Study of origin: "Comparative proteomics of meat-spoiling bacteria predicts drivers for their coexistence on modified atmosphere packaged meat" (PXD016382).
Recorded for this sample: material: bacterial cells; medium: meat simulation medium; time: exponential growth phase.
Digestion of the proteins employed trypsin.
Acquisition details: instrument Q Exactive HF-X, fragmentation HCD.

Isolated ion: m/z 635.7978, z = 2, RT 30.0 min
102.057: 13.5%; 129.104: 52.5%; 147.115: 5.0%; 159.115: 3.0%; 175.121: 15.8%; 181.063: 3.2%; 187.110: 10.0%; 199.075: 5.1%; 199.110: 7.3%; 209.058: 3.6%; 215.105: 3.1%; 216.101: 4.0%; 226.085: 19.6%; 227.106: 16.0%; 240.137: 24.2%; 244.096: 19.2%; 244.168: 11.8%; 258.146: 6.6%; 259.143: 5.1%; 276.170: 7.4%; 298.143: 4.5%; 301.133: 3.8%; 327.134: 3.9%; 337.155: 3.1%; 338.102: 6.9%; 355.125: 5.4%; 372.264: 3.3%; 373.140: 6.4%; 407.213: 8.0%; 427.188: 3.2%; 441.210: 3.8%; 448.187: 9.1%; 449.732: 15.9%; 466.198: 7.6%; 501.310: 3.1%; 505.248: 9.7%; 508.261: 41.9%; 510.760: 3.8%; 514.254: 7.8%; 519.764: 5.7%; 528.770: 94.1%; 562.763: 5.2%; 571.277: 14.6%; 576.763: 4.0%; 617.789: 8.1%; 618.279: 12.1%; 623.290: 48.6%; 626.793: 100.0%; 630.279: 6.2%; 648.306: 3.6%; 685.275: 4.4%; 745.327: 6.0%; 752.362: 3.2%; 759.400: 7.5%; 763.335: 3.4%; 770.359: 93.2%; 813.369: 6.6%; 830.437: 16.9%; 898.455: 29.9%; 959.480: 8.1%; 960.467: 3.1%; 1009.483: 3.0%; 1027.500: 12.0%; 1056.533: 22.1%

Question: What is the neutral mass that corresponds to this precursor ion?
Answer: Take the m/z, subtract 1.00728, multiply what remains by 2, and you get 1269.581 Da.

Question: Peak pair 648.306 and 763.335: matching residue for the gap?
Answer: Measured gap 115.029 versus residue mass 115.027: a match to aspartate (D).

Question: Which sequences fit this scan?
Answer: ENEKFDTMTR
Confidence: 99%

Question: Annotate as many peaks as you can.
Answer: 175.121 y1, 276.170 y2, 407.213 y3, 508.261 y4, 623.290 y5, 770.359 y6, 898.455 y7, 449.732 y7^2, 1027.500 y8, 514.254 y8^2, 571.277 y9^2, 244.096 b2, 373.140 b3, 648.306 b5, 763.335 b6, 259.143 y2-NH3, 1009.483 y8-H2O, 505.248 y8-H2O^2, 562.763 y9-NH3^2, 226.085 b2-H2O, 355.125 b3-H2O, 745.327 b6-H2O, 102.057 a1, 216.101 a2, 626.793 parent-H2O^2, 240.137 internal EK-H2O, 258.146 internal EK